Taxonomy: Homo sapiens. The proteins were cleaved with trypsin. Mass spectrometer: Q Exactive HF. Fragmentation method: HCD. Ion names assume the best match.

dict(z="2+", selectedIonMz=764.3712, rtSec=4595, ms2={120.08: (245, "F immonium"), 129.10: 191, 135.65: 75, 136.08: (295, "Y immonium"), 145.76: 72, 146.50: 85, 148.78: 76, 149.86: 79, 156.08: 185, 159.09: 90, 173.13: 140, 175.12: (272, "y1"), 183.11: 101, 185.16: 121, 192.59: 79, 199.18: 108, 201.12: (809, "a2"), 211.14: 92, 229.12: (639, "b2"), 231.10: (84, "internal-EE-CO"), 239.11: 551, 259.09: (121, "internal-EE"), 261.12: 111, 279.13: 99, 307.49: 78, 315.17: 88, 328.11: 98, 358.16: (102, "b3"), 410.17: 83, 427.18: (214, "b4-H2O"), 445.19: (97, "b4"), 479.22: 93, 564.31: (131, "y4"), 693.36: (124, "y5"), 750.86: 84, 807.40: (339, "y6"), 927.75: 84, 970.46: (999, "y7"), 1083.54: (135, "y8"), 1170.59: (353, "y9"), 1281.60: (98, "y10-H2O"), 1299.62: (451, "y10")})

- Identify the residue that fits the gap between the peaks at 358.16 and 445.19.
  gap=87.03; residue=serine (S); residue mass=87.03

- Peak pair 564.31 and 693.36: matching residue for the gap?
  Here the gap is 129.05, a match for glutamate (E) with its residue mass of 129.04.

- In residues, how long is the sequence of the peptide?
  12 amino acid residues.

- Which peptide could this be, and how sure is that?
  VEESIYNEFLER
Chance of being right: 99%

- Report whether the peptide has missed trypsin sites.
  No site was missed.